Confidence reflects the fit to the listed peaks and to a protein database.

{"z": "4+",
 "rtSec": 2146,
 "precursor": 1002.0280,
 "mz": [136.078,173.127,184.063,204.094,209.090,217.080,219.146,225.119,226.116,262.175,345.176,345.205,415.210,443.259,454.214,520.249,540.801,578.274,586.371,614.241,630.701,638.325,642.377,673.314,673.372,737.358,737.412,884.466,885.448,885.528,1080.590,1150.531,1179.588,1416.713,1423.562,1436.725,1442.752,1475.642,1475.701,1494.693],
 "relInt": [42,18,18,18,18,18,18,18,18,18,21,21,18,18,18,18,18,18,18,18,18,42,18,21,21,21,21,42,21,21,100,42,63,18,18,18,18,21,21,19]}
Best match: LFNKWSFEGVEVKDVSLVDYIQISQPVFVPHTAGR [low, 60%]
Fragment assignments: 136.078 imm Y, 540.801 y10^2+, 638.325 y6, 737.412 y7, 884.466 y8, 1080.590 y10, 1436.725 b12

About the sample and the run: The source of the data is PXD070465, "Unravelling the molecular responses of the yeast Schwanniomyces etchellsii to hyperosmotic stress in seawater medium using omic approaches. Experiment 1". Sample details: organism: Schwanniomyces etchellsii; strain: CECT 11406; material: yeast cells. Proteolytic enzyme: trypsin. Instrument = TripleTOF 6600+.